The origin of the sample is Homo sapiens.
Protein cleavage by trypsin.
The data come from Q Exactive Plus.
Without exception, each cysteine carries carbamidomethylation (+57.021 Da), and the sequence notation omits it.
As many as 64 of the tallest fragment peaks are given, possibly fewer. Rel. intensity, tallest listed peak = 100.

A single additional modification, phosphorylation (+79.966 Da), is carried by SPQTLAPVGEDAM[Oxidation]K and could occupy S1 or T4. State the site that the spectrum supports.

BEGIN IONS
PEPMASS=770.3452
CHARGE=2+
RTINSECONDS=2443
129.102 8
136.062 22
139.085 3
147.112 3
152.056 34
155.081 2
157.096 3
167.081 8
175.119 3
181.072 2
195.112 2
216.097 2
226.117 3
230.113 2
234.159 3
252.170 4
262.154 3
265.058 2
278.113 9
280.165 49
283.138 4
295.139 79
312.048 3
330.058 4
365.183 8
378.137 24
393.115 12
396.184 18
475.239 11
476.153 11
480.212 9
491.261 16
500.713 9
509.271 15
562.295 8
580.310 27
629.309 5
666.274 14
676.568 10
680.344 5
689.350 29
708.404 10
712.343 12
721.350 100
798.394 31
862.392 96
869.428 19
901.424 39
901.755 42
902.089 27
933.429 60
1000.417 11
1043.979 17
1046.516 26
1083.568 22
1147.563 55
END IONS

S1 accounts for b2 at 265.058, b3 at 393.115 and y11 at 1147.563, which T4 cannot do. The peptide is S[Phospho]PQTLAPVGEDAM[Oxidation]K, with the modification on S1.

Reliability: 99%
Ion assignments: 129.102 y1-18 | 147.112 y1 | 157.096 int(VG) | 167.081 b2-98 | 226.117 int(PQ) | 230.113 int(QT) | 265.058 b2 | 295.139 b3-98 | 365.183 y3 | 393.115 b3 | 396.184 b4-98 | 476.153 b4-18 | 480.212 y4 | 509.271 b5-98 | 580.310 b6-98 | 629.309 y12-18(2+) | 666.274 y6 | 721.350 precursor-98(2+) | 798.394 y8-64 | 862.392 y8 | 869.428 y9-64 | 933.429 y9 | 1046.516 y10 | 1083.568 y11-64 | 1147.563 y11